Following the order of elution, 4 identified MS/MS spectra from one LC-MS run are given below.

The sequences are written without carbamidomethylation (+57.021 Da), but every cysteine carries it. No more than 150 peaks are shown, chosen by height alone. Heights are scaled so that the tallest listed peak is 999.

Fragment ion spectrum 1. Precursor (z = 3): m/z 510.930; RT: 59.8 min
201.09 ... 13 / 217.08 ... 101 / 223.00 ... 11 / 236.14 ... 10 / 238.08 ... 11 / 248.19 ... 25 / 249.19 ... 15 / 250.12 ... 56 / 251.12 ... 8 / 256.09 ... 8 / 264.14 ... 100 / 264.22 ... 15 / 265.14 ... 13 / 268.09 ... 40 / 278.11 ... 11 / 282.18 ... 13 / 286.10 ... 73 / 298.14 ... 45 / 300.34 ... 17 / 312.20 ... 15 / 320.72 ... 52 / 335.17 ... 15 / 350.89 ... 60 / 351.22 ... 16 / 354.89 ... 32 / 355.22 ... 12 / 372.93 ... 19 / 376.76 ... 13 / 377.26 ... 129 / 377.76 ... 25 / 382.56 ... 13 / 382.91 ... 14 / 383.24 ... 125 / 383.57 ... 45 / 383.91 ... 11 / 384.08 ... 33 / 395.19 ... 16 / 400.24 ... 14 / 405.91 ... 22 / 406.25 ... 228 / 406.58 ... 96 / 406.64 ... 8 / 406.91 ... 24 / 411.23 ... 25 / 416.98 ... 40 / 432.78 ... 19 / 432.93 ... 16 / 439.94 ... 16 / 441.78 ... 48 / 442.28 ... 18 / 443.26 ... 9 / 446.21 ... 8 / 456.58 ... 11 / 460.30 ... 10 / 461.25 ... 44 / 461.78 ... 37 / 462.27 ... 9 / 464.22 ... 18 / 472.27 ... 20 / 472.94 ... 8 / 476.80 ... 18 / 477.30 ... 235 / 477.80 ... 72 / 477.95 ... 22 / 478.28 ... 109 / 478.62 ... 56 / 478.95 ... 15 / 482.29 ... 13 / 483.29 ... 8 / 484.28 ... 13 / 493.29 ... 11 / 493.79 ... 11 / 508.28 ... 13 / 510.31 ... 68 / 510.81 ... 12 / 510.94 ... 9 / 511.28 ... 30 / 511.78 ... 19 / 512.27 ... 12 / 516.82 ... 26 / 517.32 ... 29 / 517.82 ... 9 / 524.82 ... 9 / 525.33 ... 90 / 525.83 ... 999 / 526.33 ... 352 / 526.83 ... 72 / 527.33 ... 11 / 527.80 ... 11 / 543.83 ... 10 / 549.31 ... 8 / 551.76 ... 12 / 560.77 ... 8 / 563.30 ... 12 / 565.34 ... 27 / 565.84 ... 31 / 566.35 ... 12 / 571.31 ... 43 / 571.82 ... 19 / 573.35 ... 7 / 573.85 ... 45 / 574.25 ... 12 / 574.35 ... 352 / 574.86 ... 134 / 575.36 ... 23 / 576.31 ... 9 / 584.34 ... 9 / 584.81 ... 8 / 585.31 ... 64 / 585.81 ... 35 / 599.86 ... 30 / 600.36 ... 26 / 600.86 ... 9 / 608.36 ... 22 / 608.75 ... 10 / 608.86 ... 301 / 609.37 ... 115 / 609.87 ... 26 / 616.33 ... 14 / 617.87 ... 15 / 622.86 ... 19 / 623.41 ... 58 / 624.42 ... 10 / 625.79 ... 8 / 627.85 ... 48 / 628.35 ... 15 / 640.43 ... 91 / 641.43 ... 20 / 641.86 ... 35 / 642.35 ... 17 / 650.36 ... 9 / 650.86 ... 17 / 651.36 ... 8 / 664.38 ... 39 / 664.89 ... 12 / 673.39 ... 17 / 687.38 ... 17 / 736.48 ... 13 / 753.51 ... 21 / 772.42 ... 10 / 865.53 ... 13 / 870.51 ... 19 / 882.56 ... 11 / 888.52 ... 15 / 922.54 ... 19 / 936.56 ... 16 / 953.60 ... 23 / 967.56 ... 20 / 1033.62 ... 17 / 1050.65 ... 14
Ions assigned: 640.43 y5, 320.72 y5++, 753.51 y6 +L, 377.26 y6++, 882.56 y7 +E, 441.78 y7++, 953.60 y8 +A, 477.30 y8++, 1050.65 y9 +P, 525.83 y9++, 574.35 y10++ +P, 383.24 y10+++, 217.08 b2 +SE, 384.08 b3 +S(ph), 623.41 y5-NH3, 312.20 y5-NH3++, 736.48 y6-NH3, 865.53 y7-NH3, 432.78 y7-H2O++, 936.56 y8-NH3, 1033.62 y9-NH3, 516.82 y9-H2O++, 517.32 y9-NH3++, 565.34 y10-H2O++, 565.84 y10-NH3++, 608.86 y11-H3PO4++, 673.39 y12-H3PO4++, 286.10 b3-H3PO4, 201.09 int(AE), 298.14 int(PAE), 395.19 int(PPAE), 411.23 int(PAEL), 460.30 int(PSLR(+6)), 508.28 int(PPAEL), 377.76 y6++ 13C, 383.57 y10+++ 13C, 383.91 y10+++ 13C2, 442.28 y7++ 13C, 477.80 y8++ 13C, 526.33 y9++ 13C, 526.83 y9++ 13C2, 527.33 y9++ 13C3, 566.35 y10-NH3++ 13C, 574.86 y10++ 13C, 575.36 y10++ 13C2, 609.37 y11-H3PO4++ 13C, 609.87 y11-H3PO4++ 13C2, 624.42 y5-NH3 13C, 641.43 y5 13C
Candidate peptides:
1. SES(ph)PPAELPSLR(+6)R(+6) (high, 99%)

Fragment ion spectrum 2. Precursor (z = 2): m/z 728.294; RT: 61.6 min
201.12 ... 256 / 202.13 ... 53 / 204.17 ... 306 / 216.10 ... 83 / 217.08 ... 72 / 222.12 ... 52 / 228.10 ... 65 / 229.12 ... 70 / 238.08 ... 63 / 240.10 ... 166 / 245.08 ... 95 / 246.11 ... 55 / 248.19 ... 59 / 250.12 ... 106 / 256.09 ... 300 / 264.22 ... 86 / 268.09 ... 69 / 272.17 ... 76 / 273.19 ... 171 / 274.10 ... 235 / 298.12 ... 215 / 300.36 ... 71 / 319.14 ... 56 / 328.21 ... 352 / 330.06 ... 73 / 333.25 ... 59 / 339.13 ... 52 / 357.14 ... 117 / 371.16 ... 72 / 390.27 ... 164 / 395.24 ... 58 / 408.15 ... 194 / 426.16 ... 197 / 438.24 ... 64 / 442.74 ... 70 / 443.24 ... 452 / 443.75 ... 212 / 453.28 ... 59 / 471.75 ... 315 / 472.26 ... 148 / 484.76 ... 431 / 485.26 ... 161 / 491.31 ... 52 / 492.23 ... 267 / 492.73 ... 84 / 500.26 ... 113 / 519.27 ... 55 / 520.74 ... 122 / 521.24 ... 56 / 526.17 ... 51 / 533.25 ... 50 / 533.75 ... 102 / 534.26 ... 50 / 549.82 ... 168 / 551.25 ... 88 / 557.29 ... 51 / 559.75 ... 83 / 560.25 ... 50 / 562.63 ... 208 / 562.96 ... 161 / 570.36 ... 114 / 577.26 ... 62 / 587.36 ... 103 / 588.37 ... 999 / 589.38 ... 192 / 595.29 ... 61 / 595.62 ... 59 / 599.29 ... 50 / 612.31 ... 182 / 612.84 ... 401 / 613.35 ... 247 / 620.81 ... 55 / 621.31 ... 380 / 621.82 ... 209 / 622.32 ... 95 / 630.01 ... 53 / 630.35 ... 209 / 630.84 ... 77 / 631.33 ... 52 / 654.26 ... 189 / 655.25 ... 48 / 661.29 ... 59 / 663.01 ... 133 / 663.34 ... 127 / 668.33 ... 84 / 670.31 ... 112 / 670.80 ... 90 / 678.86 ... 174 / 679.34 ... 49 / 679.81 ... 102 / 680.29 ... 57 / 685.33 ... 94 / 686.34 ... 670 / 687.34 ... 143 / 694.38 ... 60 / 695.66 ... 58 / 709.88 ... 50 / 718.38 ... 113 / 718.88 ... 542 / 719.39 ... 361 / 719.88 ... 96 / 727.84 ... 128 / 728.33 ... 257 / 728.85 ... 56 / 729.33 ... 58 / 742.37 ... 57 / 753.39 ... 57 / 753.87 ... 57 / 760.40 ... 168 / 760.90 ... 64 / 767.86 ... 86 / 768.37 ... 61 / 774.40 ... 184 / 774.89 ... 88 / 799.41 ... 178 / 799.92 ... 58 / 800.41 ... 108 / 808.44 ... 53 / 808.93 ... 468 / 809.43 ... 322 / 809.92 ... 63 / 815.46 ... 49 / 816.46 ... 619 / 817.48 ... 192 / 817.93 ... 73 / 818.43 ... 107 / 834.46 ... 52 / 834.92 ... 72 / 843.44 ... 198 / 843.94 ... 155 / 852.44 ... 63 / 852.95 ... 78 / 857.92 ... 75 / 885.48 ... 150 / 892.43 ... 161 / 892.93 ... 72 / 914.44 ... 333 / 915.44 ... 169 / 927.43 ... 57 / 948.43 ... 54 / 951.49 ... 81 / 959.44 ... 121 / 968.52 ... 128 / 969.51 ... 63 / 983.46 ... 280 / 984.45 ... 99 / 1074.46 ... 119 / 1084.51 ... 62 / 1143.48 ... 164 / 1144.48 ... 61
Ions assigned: 264.22 y2 +LK(+4), 686.34 y6, 914.44 y8 +PM, 274.10 b3 +DAS, 333.25 y3-H3PO4, 390.27 y4-H3PO4, 491.31 y5-H3PO4, 588.37 y6-H3PO4, 668.33 y6-H2O, 816.46 y8-H3PO4, 983.46 y9-H3PO4, 492.23 y9-H3PO4++, 1084.51 y10-H3PO4, 256.09 b3-H2O, 357.14 b4-H2O, 246.11 a3, 492.73 y9-H3PO4++ 13C, 589.38 y6-H3PO4 13C, 687.34 y6 13C, 915.44 y8 13C, 984.45 y9-H3PO4 13C
Candidate peptides:
1. DASTS(ph)PMPTGS(ph)LK(+4) (fairly high, 95%)

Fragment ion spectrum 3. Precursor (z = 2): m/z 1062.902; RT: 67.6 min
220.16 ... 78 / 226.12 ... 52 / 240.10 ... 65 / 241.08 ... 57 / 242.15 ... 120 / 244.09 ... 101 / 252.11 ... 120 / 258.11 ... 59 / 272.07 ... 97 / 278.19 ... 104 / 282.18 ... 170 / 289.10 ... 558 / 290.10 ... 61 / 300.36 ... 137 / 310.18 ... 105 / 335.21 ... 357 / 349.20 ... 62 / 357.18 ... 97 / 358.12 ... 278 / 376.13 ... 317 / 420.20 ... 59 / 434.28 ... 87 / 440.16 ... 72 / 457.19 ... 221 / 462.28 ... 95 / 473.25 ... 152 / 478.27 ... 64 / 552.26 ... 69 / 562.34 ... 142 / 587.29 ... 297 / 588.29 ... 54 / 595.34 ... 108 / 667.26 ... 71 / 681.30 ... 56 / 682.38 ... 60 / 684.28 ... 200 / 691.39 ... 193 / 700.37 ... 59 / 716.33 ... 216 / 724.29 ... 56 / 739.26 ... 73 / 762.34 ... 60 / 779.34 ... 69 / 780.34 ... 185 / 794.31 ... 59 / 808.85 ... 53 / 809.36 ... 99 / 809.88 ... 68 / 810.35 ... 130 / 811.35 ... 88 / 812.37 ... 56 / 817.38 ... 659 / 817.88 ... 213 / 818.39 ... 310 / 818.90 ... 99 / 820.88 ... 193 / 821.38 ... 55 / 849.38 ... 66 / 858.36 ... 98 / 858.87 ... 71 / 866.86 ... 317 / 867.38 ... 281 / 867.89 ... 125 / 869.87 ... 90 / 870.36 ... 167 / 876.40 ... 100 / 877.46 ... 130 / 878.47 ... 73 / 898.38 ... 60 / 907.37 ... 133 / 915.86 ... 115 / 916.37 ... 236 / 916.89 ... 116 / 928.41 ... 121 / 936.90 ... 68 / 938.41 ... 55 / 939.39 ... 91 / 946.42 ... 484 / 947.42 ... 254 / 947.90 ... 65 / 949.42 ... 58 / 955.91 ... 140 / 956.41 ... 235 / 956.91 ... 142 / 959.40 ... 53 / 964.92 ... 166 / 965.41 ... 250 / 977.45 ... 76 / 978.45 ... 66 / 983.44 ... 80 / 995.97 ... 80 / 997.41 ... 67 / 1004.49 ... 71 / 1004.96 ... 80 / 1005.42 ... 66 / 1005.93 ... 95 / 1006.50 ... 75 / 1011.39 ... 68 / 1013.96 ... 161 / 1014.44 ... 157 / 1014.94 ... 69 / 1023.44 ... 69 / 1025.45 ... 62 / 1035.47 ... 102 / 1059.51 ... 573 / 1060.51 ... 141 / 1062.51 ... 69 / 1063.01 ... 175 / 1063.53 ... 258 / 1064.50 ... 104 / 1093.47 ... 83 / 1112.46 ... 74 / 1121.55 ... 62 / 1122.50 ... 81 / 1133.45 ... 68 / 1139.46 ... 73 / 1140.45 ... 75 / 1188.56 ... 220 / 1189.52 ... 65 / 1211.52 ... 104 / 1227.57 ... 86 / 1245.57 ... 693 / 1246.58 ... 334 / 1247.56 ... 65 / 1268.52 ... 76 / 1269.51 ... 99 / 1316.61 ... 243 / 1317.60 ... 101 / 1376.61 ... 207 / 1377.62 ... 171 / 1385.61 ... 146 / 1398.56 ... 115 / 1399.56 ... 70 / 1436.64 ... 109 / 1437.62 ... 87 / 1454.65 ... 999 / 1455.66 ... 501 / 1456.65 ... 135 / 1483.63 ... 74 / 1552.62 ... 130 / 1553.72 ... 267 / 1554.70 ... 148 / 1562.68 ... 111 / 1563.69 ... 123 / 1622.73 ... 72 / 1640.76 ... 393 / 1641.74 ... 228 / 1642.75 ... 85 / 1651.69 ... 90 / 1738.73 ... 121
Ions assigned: 310.18 y2 +ER(+6), 473.25 y3 +Y, 587.29 y4 +N, 716.33 y5 +E, 817.38 y6 +T, 946.42 y7 +E, 1059.51 y8 +L, 1188.56 y9 +E, 1245.57 y10 +G, 1316.61 y11 +A, 1483.63 y12 +S(ph), 289.10 b2 +CQ, 376.13 b3 +S, 928.41 y7-H2O, 1227.57 y10-H2O, 1552.62 y13-H3PO4, 1651.69 y14-H3PO4, 1738.73 y15-H3PO4, 869.87 y15-H3PO4++, 272.07 b2-NH3, 358.12 b3-H2O, 457.19 b4-H2O, 240.10 int(AGE-H2O), 258.11 int(AGE), 290.10 b2 13C, 588.29 y4 13C, 818.39 y6 13C, 947.42 y7 13C, 1060.51 y8 13C, 1246.58 y10 13C
Candidate peptides:
1. CQSVS(ph)S(ph)AGELETENYER(+6) (high, 98%)

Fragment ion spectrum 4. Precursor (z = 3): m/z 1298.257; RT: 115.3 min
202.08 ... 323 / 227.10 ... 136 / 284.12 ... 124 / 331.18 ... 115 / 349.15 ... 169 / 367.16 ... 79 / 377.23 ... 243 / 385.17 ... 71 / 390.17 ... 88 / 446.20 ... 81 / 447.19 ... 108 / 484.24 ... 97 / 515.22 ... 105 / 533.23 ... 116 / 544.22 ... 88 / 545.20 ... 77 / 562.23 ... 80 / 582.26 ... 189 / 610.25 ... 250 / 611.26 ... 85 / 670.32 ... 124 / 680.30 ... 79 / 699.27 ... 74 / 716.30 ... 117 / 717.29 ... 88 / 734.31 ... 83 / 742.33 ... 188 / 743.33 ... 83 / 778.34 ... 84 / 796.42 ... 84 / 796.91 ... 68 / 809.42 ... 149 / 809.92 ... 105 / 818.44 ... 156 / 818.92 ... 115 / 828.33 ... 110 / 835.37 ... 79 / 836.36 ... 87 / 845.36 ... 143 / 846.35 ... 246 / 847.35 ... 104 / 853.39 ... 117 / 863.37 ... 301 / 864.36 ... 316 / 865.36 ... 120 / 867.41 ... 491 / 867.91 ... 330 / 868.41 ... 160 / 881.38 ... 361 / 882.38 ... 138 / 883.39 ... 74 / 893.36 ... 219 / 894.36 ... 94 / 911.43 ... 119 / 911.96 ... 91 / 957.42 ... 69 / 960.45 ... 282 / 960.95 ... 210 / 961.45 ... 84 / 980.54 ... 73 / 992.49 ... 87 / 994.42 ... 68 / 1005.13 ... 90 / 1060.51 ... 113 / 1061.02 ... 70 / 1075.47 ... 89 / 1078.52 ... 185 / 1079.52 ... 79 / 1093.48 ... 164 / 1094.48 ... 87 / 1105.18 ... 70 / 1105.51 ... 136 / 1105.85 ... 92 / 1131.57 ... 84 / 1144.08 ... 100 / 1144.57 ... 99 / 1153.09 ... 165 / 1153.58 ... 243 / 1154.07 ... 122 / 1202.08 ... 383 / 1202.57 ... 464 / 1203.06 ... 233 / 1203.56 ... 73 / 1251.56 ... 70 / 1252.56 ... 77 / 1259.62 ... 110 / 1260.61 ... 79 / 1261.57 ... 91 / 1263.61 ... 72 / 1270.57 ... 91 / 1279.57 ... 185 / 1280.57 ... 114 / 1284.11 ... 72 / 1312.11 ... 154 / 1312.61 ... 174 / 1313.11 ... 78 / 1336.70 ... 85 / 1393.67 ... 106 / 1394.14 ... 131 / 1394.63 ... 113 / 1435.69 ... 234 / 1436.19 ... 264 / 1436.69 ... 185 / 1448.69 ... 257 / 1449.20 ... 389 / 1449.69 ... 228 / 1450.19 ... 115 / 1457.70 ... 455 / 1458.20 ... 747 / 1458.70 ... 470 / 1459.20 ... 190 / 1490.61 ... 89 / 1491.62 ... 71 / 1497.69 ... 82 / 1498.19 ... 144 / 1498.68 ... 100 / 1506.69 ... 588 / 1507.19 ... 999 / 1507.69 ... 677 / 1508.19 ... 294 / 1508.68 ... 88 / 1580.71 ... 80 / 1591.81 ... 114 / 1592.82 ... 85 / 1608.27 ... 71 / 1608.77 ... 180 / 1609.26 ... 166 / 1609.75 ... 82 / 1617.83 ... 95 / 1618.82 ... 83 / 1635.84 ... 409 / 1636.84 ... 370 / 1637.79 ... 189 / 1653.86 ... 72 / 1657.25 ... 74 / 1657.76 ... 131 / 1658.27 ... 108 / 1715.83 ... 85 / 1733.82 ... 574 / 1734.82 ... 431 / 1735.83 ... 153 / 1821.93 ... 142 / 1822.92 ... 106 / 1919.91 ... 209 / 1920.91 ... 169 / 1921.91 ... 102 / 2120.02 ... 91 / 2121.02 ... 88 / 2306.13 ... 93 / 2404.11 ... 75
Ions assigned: 377.23 y3 +PEK(+4), 742.33 y6 +PTS(ph), 1078.52 y9 +SSR(+6), 1733.82 y15, 867.41 y15++, 1919.91 y16 +W, 960.45 y16++, 2120.02 y18 +TV, 1060.51 y18++, 1202.08 y21++ +PAD, 1312.11 y23++ +GY, 1506.69 y26++ +PEY, 1657.25 y29++ +PGF, 202.08 b2 +SN, 349.15 b3 +F, 734.31 b8, 881.38 b9 +F, 1490.61 b14, 980.54 y9-H3PO4, 1336.70 y12-H3PO4, 1635.84 y15-H3PO4, 1715.83 y15-H2O, 818.44 y15-H3PO4++, 1821.93 y16-H3PO4, 1153.09 y21-H3PO4++, 1457.70 y26-H3PO4++, 1497.69 y26-H2O++, 1608.27 y29-H3PO4++, 562.23 b6-H2O, 716.30 b8-H2O, 717.29 b8-NH3, 863.37 b9-H2O, 864.36 b9-NH3, 853.39 a9, 227.10 int(PE), 284.12 int(PAD), 385.17 int(PADT), 390.17 int(PEY), 447.19 int(PEYG), 484.24 int(PADTV), 610.25 int(PEYGY), 670.32 int(PADTVW), 611.26 int(PEYGY) 13C, 743.33 y6 13C, 865.36 b9-NH3 13C, 867.91 y15++ 13C, 868.41 y15++ 13C2, 882.38 b9 13C, 883.39 b9 13C2, 960.95 y16++ 13C, 961.45 y16++ 13C2, 1061.02 y18++ 13C, 1079.52 y9 13C, 1202.57 y21++ 13C, 1203.06 y21++ 13C2, 1203.56 y21++ 13C3, 1312.61 y23++ 13C, 1313.11 y23++ 13C2, 1458.20 y26-H3PO4++ 13C, 1458.70 y26-H3PO4++ 13C2, 1459.20 y26-H3PO4++ 13C3, 1491.62 b14 13C, 1498.19 y26-H2O++ 13C, 1498.68 y26-H2O++ 13C2, 1507.19 y26++ 13C, 1507.69 y26++ 13C2, 1508.19 y26++ 13C3, 1608.77 y29-H3PO4++ 13C, 1609.26 y29-H3PO4++ 13C2, 1609.75 y29-H3PO4++ 13C3, 1636.84 y15-H3PO4 13C, 1657.76 y29++ 13C, 1658.27 y29++ 13C2, 1734.82 y15 13C, 1735.83 y15 13C2, 1822.92 y16-H3PO4 13C, 1920.91 y16 13C, 1921.91 y16 13C2, 2121.02 y18 13C
Candidate peptides:
1. SNFSSGPGFPEYGYPADTVWPAMEQVSSR(+6)PTS(ph)PEK(+4) (fairly high, 95%)

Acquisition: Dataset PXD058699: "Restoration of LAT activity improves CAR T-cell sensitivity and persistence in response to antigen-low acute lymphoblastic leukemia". This sample is of Homo sapiens origin. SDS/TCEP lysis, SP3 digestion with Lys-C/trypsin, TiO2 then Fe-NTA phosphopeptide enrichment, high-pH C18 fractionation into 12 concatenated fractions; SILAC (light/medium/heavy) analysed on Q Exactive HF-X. Sample conditions: strain: Jurkat (CD22BBz CAR clone) co-incubated with NALM6; material: cells; time: 15 min co-incubation; extract: phosphopeptides (TiO2 and Fe-NTA enrichment); fraction: high pH fraction 6. Proteolytic enzyme: trypsin. Acquired on Q Exactive HF-X with HCD.